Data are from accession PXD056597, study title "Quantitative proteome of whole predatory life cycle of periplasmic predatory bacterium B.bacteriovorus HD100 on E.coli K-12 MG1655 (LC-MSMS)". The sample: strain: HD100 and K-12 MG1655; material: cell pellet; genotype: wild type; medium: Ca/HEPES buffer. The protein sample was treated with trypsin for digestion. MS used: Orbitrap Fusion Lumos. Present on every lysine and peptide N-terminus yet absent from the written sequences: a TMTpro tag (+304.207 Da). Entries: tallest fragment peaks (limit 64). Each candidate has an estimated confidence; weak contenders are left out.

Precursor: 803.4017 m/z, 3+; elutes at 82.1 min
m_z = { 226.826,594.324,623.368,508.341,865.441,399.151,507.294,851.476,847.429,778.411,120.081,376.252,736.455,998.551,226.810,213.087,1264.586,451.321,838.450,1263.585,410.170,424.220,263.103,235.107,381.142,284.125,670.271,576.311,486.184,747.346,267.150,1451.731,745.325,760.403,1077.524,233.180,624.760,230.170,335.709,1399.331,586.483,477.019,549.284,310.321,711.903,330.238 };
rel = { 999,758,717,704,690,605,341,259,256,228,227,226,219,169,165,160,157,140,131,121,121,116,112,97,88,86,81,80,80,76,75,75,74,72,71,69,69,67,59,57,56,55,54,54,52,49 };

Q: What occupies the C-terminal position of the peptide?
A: K (lysine).

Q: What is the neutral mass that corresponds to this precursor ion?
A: Mass (neutral) 2407.183 Da, computed as (m/z − 1.00728) × 3.

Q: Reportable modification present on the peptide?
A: Nope.

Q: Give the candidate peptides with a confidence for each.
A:
* AMSPSSPDADFFDIDGK | 0.99

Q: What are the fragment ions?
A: 120.081 imm. F, 213.087 internal PD, 235.107 internal DF-CO, 263.103 internal DF, 284.125 internal PDA, 376.252 b1, 399.151 internal PDAD, 410.170 internal DFF, 451.321 y1, 507.294 b2, 508.341 y2, 576.311 b3-H2O, 594.324 b3, 623.368 y3, 736.455 y4, 760.403 b5-H2O, 778.411 b5, 847.429 b6-H2O, 851.476 y5, 865.441 b6, 998.551 y6, 1077.524 b8, 1263.585 b10, 1264.586 b10 M+1

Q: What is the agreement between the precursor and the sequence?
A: m/z calculated: 803.4027. Resulting error: -1.2 ppm.